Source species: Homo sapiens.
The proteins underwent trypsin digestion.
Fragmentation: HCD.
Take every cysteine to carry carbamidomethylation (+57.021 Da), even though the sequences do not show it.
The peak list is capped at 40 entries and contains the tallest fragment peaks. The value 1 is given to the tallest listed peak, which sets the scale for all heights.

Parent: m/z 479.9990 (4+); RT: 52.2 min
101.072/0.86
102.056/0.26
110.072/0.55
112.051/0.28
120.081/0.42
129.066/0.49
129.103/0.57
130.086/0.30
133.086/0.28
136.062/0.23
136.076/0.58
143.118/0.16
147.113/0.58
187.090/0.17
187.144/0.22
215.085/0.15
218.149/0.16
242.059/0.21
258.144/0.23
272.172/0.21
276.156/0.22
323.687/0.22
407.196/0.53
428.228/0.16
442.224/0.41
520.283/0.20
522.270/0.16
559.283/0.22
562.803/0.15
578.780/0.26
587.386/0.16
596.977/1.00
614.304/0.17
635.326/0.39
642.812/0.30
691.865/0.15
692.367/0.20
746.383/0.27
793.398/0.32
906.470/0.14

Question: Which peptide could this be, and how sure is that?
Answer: {"GAIREFAEHICLLMEK": 0.99}

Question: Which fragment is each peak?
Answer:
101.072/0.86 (a2+)
102.056/0.26 (immonium E)
110.072/0.55 (immonium H)
112.051/0.28 (n/a)
120.081/0.42 (immonium F)
129.066/0.49 (b2+)
129.103/0.57 (y1-H2O+)
130.086/0.30 (y1-NH3+)
133.086/0.28 (n/a)
136.062/0.23 (n/a)
136.076/0.58 (n/a)
143.118/0.16 (n/a)
147.113/0.58 (y1+)
187.090/0.17 (n/a)
187.144/0.22 (n/a)
215.085/0.15 (n/a)
218.149/0.16 (n/a)
242.059/0.21 (n/a)
258.144/0.23 (y2-H2O+)
272.172/0.21 (n/a)
276.156/0.22 (y2+)
323.687/0.22 (n/a)
407.196/0.53 (y3+)
428.228/0.16 (n/a)
442.224/0.41 (n/a)
520.283/0.20 (y4+)
522.270/0.16 (y8++)
559.283/0.22 (y13+++)
562.803/0.15 (b10++)
578.780/0.26 (n/a)
587.386/0.16 (n/a)
596.977/1.00 (y14+++)
614.304/0.17 (n/a)
635.326/0.39 (n/a)
642.812/0.30 (b11++)
691.865/0.15 (n/a)
692.367/0.20 (n/a)
746.383/0.27 (n/a)
793.398/0.32 (y6+)
906.470/0.14 (n/a)

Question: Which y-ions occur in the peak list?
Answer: y1, y2, y3, y4, y6, y8, y13 and y14.

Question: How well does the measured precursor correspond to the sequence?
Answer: +1.1 ppm, based on a calculated m/z of 479.9985.

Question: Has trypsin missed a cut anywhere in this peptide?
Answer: The missed-cleavage count is 1, with no cut after R4.

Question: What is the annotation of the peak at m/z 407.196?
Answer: The peak at m/z 407.196 is the ion y3+, which here means the last 3 residues (MEK), charge 1+.